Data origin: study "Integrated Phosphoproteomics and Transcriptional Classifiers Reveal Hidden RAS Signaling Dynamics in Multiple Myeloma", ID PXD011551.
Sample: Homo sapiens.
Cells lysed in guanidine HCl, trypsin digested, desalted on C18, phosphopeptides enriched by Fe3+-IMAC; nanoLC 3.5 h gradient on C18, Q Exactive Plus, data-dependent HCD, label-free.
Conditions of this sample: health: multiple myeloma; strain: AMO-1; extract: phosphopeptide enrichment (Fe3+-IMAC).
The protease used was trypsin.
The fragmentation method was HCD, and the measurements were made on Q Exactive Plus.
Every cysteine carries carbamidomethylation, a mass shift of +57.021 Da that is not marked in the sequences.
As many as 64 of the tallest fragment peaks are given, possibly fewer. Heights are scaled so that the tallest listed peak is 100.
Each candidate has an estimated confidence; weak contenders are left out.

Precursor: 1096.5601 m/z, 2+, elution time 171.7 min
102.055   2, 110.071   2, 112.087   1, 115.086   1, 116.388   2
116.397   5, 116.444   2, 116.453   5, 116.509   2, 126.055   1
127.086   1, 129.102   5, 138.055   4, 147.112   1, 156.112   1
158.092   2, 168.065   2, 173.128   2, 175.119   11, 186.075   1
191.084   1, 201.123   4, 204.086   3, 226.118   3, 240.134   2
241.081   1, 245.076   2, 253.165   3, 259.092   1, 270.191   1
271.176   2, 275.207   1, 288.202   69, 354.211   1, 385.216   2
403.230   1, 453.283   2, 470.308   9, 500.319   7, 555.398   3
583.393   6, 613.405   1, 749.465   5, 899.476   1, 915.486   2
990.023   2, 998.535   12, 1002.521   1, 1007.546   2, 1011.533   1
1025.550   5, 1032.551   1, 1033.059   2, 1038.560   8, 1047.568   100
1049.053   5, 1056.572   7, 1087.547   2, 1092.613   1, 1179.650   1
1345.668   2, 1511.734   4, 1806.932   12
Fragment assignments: y1 = 175.119, y2 = 288.202, y3 = 403.230, y9 = 915.486, y10 = 1002.521, y15 = 1345.668, b2 = 201.123, b4 = 470.308, b5 = 583.393, y1-NH3 = 158.092, y2-H2O = 270.191, y2-NH3 = 271.176, y3-H2O = 385.216, y17-H3PO4 = 1511.734, b4-NH3 = 453.283, b7-H3PO4 = 749.465, b12-H3PO4 = 1092.613, b13-H3PO4 = 1179.650, b20-H3PO4 = 1806.932, a2 = 173.128, a5 = 555.398, precursor-H3PO4++ = 1047.568, precursor-H2O++ = 1087.547, imm. R-NH3 = 112.087
Candidate: TVIRLPS[Phospho]GSGAASPTGSAVDIR
Probability correct: 0.85
Chemical formula: C89H155N28O34P; Mass error: +2.7 ppm; Protein match: Neuroblast differentiation-associated protein AHNAK (AHNAK, Q09666); Protein positions: 204-225; Protein's organism: Homo sapiens; Precursor neutral mass: 2191.106 Da